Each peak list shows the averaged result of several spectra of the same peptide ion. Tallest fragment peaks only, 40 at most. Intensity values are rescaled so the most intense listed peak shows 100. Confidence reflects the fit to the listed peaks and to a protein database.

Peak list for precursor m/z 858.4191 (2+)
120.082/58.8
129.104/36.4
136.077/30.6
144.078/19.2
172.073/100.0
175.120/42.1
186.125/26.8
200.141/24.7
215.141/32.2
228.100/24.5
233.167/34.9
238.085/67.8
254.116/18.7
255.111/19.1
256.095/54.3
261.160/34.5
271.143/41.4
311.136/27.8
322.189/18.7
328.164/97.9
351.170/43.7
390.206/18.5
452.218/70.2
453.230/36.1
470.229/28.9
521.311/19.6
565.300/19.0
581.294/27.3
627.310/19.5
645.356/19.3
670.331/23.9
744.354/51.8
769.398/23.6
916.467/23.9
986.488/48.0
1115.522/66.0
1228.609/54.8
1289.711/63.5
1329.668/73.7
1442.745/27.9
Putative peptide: (+58.01)-QSLTLEELYQMFR (confidence 99%)
Mods: carboxymethylation on the N-terminus
Elemental formula: C76H118N18O25S
Calculated monoisotopic mass: 1714.8236 Da
Share of listed intensity explained: 39%
Bonds covered: 10 of 12
Source protein: PEP-dependent dihydroxyacetone kinase, ADP-binding subunit DhaL (dhaL, P76014)
Taxon: Escherichia coli
Peak annotations:
175.120: y1
322.189: y2
453.230: y3
581.294: y4
744.354: y5
986.488: y7
1115.522: y8
1228.609: y9
1329.668: y10
1442.745: y11
256.095: b2-H2O
470.229: b4-H2O
120.082: imm(F)
136.077: imm(Y)

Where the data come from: The specimen is from Escherichia coli. The technique used to fragment the peptides was HCD.